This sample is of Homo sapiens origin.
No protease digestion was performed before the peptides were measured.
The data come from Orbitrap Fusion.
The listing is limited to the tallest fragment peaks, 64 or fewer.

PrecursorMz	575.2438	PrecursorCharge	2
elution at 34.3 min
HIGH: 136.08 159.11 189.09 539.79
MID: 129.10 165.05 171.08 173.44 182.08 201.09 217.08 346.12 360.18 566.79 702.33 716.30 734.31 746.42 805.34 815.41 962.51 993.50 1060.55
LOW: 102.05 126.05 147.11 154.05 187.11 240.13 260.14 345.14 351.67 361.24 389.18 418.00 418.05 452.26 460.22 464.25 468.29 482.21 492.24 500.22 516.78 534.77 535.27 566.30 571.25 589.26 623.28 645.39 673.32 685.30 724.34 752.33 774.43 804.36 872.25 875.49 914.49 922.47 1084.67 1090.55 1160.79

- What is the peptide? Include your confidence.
  1. SEEMKEAYY [confident]

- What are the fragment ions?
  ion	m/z
immonium E	102.05
immonium Y	136.08
y1	182.08
a2	189.09
b2	217.08
y2	345.14
b3	346.12
internal EMK	389.18
internal MKEA	460.22
internal KEAY	492.24
y5	673.32
b6-H2O	716.30
b6	734.31
y6	804.36
b7	805.34

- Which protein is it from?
  Serine/threonine-protein kinase RIO3 (RIOK3, O14730), residues 379 to 387.

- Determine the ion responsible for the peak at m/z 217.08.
  m/z: 217.08 | Ion: b2 | Description: the first 2 residues (SE), charge 1+